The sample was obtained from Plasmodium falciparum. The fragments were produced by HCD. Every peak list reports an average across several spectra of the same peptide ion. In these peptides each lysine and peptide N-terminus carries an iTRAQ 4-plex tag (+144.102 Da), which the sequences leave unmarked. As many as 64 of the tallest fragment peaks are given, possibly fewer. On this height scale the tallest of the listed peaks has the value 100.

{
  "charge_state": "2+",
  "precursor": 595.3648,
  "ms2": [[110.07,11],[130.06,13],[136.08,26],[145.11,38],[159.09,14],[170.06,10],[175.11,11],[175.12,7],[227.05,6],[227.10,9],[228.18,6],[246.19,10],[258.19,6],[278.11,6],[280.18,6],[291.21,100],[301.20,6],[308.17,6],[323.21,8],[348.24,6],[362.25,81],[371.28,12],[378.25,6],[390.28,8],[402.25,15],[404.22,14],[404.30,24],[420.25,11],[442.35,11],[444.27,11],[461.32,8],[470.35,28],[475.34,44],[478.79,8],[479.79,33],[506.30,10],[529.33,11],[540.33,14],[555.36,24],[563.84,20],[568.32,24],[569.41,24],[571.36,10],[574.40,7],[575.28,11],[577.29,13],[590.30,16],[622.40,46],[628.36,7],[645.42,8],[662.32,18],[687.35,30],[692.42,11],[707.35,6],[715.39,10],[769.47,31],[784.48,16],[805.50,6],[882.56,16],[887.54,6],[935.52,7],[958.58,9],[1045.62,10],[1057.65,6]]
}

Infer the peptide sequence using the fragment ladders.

The neutral mass calculated from the precursor m/z 595.3648 and charge 2+ is 1188.715 Da.

The y ions, taken from the C-terminus, build up from water plus a proton (19.018):
y1 291.21: +272.19 = K(+144.10)
y2 362.25: +71.04 = A
y3 475.34: +113.09 = L/I
y4 622.40: +147.06 = F
y5 769.47: +147.07 = F
y6 882.56: +113.09 = L/I
From: last y ion; to: whole peptide (MH+); difference: 307.16 = Y with the terminal +144.10

With a proton (1.007) as the starting point, the b ladder from the N-terminus reads:
b1 308.17: +307.16 = Y with the terminal +144.10
b3 568.32: +260.15 = a gap (could be F + L/I, in either order)
b4 715.39: +147.07 = F
Final b -> MH+ less water: 456.32 = a gap (residues unknown)

The matched sequence, YLFFIAK, has a theoretical mass of 1188.715 Da. The steps do not tell L from I, so the letters chosen there are not shown by the ladders.

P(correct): 0.99
Ions assigned: 291.21 = y1 +K | 362.25 = y2 +A | 475.34 = y3 +I | 622.40 = y4 +F | 769.47 = y5 +F | 882.56 = y6 +L | 308.17 = b1 +Y | 568.32 = b3 +LF | 715.39 = b4 +F | 280.18 = a1 | 540.33 = a3 | 136.08 = imm. Y | 145.11 = whole tag